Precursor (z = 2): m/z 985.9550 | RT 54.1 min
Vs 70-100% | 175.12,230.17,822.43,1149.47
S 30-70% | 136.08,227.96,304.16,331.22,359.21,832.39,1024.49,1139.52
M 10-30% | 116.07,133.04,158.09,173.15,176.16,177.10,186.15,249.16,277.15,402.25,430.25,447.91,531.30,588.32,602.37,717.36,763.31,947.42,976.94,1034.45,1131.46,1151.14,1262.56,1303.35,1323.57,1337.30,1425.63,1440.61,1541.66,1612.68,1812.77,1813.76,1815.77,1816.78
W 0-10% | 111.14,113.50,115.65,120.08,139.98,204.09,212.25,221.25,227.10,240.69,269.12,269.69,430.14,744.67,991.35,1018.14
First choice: [+229.1629]-EATGEDDSDLYLEER
Certainty: 99%
Elemental formula: C79[13C]4H128N19[15N]O35
Precursor mass error: -0.1 ppm
Matched intensity: 69%
Backbone bonds with an ion: 13 of 14
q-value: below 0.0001
From protein: Exportin-1 (emb, Q9TVM2)
Order taken from the database: L12-E13
Fragment annotation:
y1	175.12
y2	304.16
y6	822.43
y8	1024.49
y9	1139.52
y12	1440.61
y13	1541.66
y14	1612.68
b1	359.21
b2	430.25
b3	531.30
b4	588.32
b5	717.36
b6	832.39
b7	947.42
b8	1034.45
b9	1149.47
b10	1262.56
b11	1425.63
y1-NH3	158.09
b9-H2O	1131.46
a1	331.22
a2	402.25
p-H2O 2+	976.94
internal-LY-CO	249.16
internal-LY	277.15
immonium Y	136.08
tag ion	230.17

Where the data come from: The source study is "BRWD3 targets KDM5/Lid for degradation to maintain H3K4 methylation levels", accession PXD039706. The sample is from Drosophila melanogaster. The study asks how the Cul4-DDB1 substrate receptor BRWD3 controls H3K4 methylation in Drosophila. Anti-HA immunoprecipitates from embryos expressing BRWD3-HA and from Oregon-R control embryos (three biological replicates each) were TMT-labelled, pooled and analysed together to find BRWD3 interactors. Experimental condition: material: embryos; time: 18-24 h after egg laying; extract: anti-HA immunoprecipitation; mixed conditions: BRWD3-HA IP and Oregon-R control IP, 3 replicates each. The proteins had been digested by trypsin. Recorded with HCD fragmentation (instrument: Orbitrap Fusion).